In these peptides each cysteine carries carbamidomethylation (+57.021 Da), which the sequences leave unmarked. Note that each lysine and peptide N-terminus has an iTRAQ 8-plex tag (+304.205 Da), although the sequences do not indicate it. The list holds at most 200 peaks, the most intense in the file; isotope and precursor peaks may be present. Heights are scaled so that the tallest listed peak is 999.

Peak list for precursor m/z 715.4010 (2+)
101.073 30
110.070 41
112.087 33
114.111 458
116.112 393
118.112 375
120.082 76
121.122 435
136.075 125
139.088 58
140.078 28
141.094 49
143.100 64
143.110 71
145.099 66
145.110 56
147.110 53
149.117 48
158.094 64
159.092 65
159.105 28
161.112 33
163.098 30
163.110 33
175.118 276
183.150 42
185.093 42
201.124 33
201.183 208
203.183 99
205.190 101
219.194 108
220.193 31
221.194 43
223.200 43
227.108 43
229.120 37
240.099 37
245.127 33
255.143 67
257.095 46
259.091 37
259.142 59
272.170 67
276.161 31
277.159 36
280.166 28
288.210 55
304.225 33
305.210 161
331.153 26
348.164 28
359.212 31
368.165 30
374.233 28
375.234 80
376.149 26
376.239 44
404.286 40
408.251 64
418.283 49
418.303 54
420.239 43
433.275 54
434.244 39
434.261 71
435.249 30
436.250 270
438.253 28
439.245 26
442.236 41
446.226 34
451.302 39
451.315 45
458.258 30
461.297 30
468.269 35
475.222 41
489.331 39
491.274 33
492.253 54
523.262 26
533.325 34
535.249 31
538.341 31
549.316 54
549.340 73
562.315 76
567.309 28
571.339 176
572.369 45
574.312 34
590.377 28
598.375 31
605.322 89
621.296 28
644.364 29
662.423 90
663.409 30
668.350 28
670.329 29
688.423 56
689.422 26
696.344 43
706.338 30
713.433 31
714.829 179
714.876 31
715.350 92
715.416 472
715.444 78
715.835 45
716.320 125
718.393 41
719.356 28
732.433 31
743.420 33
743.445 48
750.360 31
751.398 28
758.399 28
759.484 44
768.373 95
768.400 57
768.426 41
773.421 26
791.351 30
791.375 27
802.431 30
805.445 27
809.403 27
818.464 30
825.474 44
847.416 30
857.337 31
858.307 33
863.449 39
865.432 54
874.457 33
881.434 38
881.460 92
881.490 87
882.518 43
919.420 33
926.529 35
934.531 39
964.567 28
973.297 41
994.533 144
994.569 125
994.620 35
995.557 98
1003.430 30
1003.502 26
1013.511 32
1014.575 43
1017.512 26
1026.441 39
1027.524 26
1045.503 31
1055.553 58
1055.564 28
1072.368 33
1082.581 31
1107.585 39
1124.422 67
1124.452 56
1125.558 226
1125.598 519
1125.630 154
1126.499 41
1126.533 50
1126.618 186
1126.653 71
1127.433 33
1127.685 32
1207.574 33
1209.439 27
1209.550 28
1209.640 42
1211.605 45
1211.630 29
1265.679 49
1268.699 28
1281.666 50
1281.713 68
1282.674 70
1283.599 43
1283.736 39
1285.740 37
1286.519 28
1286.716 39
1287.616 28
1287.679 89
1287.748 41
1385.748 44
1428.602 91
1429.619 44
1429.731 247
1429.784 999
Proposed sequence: MLLYTEVTR
Confidence: 0.99
Theoretical neutral mass: 1428.7953 Da | Share of listed intensity explained: 25% | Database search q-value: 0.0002 | Organism: Felis catus | Observed mass: 1428.787 Da
Labelled peaks:
immonium R-NH3 112.087
tag reporter 114.111
tag reporter 116.112
tag reporter 118.112
tag reporter 121.122
immonium Y 136.075
y1-NH3 158.094
y1 175.118
y2-NH3 259.142
y2 276.161
cleaved tag 305.210
y3 375.234
y3 isotope 376.239
a1 408.251
b1 436.250
b2 549.340
y5 605.322
b3 662.423
y6 768.400
b4 825.474
y7-H2O 863.449
y7 881.460
b5 926.529
y8 994.569
b6 1055.564

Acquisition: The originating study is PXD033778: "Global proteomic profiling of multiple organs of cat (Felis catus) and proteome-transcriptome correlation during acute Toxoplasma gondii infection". Taxon: Felis catus. Experimental condition: time: 7 days post-infection. Digestion: trypsin. Analysis was carried out on TripleTOF 5600.